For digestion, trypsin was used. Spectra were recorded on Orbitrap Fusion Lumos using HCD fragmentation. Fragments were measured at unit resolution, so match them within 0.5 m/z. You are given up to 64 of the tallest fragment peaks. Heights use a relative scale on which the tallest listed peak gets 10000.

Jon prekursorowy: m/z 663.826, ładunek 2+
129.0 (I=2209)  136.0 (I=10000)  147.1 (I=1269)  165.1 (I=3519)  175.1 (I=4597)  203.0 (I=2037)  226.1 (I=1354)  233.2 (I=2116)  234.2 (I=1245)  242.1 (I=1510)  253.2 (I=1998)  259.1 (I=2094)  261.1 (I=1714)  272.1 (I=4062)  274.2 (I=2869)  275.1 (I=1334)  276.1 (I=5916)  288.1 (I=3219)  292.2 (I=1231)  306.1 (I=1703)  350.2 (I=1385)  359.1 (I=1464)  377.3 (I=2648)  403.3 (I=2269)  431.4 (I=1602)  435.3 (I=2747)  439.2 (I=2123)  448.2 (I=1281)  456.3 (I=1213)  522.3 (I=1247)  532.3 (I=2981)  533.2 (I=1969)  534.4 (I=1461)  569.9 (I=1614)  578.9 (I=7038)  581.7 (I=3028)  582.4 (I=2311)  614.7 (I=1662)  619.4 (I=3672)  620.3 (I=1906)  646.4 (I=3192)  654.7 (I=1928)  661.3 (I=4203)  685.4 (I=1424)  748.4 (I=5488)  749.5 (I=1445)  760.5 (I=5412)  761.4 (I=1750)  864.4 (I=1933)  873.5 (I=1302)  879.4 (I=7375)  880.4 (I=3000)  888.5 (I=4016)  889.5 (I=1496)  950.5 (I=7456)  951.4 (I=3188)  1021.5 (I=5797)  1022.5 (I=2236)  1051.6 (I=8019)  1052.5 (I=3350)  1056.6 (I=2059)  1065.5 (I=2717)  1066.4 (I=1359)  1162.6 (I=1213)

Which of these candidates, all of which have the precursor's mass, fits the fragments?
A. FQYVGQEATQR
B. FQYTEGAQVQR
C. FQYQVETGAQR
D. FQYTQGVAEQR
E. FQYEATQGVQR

FQYQVETGAQR, listed as C. Matches (b and y ions) = 5 for A, 5 for B, 9 for C, 5 for D and 5 for E.

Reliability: confident
Assignments: 136.0 = Imm-Y, 1051.6 = y9, 276.1 = b2, 760.5 = y7, 175.1 = y1, 661.3 = y6, 888.5 = y8, 1052.5 = y9 13C, 532.3 = y5, 439.2 = b3, 259.1 = b2-NH3, 654.7 = parent-H2O^2, 761.4 = y7 13C, 889.5 = y8 13C